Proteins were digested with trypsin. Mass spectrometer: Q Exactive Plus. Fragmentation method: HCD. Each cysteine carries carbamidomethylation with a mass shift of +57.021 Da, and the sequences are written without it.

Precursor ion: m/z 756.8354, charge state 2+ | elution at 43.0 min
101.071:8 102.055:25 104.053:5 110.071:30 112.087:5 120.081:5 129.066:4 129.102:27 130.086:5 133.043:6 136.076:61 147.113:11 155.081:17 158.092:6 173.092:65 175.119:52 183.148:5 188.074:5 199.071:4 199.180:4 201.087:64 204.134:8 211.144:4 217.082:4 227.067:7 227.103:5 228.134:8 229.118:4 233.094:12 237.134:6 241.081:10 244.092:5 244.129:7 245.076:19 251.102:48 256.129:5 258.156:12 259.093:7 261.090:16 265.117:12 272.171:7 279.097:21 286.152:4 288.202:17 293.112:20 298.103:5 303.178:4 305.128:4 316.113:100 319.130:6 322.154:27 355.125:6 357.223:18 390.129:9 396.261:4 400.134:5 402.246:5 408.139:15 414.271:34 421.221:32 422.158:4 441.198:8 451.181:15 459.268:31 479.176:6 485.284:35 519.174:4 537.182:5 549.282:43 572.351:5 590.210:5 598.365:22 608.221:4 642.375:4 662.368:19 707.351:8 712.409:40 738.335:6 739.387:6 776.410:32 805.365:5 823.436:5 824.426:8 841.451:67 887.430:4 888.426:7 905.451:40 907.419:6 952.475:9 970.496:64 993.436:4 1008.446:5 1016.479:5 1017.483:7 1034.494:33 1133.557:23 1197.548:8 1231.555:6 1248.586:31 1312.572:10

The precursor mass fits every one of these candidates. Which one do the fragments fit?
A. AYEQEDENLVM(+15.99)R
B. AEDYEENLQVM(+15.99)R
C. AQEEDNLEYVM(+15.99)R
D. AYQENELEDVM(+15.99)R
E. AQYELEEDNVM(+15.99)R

Answer B: AEDYEENLQVM(+15.99)R. Matched b and y ions: 3 for A, 14 for B, 3 for C, 4 for D and 3 for E.

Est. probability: 99%
Peak labels: y1 +R at 175.119, y2 +M(+15.99) at 322.154, y3 +V at 421.221, y4 +Q at 549.282, y5 +L at 662.368, y6 +N at 776.410, y7 +E at 905.451, y8 +E at 1034.494, y9 +Y at 1197.548, y10 +D at 1312.572, b2 +AE at 201.087, b3 +D at 316.113, b4 +Y at 479.176, b5 +E at 608.221, y1-NH3 at 158.092, y2-CH4SO at 258.156, y2-NH3 at 305.128, y3-CH4SO at 357.223, y4-CH4SO at 485.284, y5-CH4SO at 598.365, y6-CH4SO at 712.409, y7-CH4SO at 841.451, y7-H2O at 887.430, y7-NH3 at 888.426, y8-CH4SO at 970.496, y8-H2O at 1016.479, y9-CH4SO at 1133.557, y10-CH4SO at 1248.586, b3-H2O at 298.103, b5-H2O at 590.210, a2 at 173.092, a4 at 451.181, int(ED-CO) at 217.082, int(ED-H2O) at 227.067, int(NL) at 228.134, int(EE-H2O) at 241.081, int(EN) at 244.092, int(ED) at 245.076, int(DY-CO) at 251.102, int(EE) at 259.093, int(YE-CO) at 265.117, int(DY) at 279.097, int(YE) at 293.112, int(EDY-H2O) at 390.129, int(EDY) at 408.139, int(YEE) at 422.158, int(EDYE) at 537.182, immonium Q at 101.071, immonium E at 102.055, immonium M at 104.053, immonium R-NH3 at 112.087, immonium Y at 136.076